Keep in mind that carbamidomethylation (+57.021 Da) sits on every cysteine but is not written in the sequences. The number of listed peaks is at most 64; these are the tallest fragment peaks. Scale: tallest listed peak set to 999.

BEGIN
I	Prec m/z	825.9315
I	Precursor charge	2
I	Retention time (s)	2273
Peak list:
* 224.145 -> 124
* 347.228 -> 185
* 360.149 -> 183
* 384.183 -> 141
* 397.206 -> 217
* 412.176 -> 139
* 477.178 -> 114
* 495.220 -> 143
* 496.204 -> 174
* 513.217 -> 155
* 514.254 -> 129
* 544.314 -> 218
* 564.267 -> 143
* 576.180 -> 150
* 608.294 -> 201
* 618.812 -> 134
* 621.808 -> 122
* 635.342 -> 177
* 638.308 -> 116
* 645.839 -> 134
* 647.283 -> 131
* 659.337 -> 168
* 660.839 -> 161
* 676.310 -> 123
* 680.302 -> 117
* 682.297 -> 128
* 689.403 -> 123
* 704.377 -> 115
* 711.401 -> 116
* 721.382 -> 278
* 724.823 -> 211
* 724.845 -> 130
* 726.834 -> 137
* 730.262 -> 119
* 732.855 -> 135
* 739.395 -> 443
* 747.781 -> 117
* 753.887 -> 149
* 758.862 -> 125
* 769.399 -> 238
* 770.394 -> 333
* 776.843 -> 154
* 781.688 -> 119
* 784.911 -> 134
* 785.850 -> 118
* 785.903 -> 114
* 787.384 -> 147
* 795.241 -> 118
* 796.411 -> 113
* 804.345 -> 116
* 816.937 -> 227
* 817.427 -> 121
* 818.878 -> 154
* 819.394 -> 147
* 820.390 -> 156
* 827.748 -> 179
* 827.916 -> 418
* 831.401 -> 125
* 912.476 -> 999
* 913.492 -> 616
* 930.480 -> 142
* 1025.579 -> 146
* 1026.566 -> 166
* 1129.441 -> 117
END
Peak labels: 544.314 [y4+], 659.337 [y5+ +D], 912.476 [y8+ +PGV], 1025.579 [y9+ +L], 769.399 [y14++], 397.206 [b4+], 739.395 [b7+ +QTL], 608.294 [b6-H2O+], 721.382 [b7-H2O+], 711.401 [a7+], 816.937 [precursor-H2O++], 817.427 [precursor-NH3++]
Call: LPADQTLPGVDIQQR, probability 0.90
Formula: C71H119N21O24; Calculated mass: 1649.8737 Da; Mass error: -15.3 ppm; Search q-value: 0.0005; Neutral mass: 1649.848 Da; Residues whose order the peaks leave open: P2-D4, Q5-T6, P8-V10, I12-R15

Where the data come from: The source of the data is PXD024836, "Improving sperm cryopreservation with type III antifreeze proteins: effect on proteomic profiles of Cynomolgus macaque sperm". Washed sperm were sonicated in lysis buffer, and protein was quantified by BCA and digested with trypsin. Peptides were separated on a 25 cm C18 column with a nanoElute UHPLC and analysed label-free on a timsTOF Pro in PASEF mode. Experimental condition: organism: Macaca fascicularis; material: sperm. Peptides were generated by digestion with trypsin. The instrument in this experiment was timsTOF Pro.